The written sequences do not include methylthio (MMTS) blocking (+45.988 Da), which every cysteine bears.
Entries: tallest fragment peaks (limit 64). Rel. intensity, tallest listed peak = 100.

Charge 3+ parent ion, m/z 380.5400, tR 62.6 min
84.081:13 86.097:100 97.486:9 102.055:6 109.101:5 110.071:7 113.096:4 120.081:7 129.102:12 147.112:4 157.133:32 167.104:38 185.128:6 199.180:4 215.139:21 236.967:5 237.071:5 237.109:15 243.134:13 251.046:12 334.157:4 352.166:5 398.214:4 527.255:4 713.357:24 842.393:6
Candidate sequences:
* ALLESVENHK	99%
Mods: none
Elemental formula: C49H82N14O17
Monoisotopic mass: 1138.5982 Da
Cleavages seen: 6 of 9
Protein match: LOG family protein YJL055W (YJL055W, P47044)
Residues: 103-112
Taxon: Saccharomyces cerevisiae
Order not fixed by the main ion series: A1-L2, S5-V6, N8-H9
Labelled peaks: 84.081 is K-NH3 immonium | 86.097 is L/I immonium | 102.055 is E immonium | 110.071 is H immonium | 129.102 is y1-H2O | 147.112 is y1 | 157.133 is a2 | 185.128 is b2 | 215.139 is internal LE-CO | 243.134 is internal LE | 398.214 is y3 | 527.255 is y4 | 713.357 is y6 | 842.393 is y7

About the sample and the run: The sample under study is from Saccharomyces cerevisiae. Protein digestion was performed with trypsin. Mass spectrometer: Q Exactive.